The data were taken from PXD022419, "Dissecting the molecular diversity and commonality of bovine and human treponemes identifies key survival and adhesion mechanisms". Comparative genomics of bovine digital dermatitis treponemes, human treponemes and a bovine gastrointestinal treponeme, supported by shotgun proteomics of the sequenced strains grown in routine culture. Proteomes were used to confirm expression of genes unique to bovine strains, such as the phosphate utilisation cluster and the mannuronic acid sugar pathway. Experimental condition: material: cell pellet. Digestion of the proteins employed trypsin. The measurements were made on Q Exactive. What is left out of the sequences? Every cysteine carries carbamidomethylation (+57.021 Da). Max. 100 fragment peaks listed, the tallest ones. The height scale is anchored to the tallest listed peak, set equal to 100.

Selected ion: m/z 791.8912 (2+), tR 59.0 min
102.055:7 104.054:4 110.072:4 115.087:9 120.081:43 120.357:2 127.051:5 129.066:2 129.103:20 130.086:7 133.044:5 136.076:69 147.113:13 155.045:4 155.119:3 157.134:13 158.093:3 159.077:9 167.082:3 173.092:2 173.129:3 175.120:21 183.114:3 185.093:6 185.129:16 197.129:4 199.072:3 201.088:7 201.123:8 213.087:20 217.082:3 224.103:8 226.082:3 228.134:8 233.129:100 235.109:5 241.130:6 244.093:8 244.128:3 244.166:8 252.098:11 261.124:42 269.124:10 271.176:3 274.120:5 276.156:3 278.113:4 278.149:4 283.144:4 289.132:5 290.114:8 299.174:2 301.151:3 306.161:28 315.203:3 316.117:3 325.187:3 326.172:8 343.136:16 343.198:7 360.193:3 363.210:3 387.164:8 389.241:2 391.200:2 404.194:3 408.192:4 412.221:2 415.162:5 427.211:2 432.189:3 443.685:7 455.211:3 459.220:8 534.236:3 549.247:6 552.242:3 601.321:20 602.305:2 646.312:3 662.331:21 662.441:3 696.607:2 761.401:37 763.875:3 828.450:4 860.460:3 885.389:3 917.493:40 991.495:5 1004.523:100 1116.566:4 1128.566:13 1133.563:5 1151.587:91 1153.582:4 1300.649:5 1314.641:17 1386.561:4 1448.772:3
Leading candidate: GNPYFSGVVLNEMR (confidence 99%)
Modifications: none | Molecular formula: C70H107N19O21S | Calculated mass: 1581.7610 Da | Precursor mass error: +4.3 ppm | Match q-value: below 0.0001 | Protein match: Peptidase M16C associated domain-containing protein (HMPREF9195_02076, A0AA87TE74) | Location: 149-162 | Neutral mass: 1581.768 Da | Residues whose order the peaks leave open: G1-P3, G7-V8, N11-E12
Assigned peaks:
102.055  immonium E
104.054  immonium M
120.081  immonium F
136.076  immonium Y
155.045  b2-NH3
158.093  y1-NH3
175.120  y1
226.082  int NE-H2O
228.134  int LN
233.129  int PY-CO
235.109  int FS
241.130  a3
244.093  int NE
244.128  int SGV
252.098  b3-NH3
261.124  int PY
269.124  b3
289.132  y2-NH3
306.161  y2
343.198  int SGVV
391.200  int FSGV
404.194  a4
408.192  int PYF
415.162  b4-NH3
432.189  b4
549.247  y4
662.331  y5
761.401  y6
917.493  y8
1004.523  y9
1151.587  y10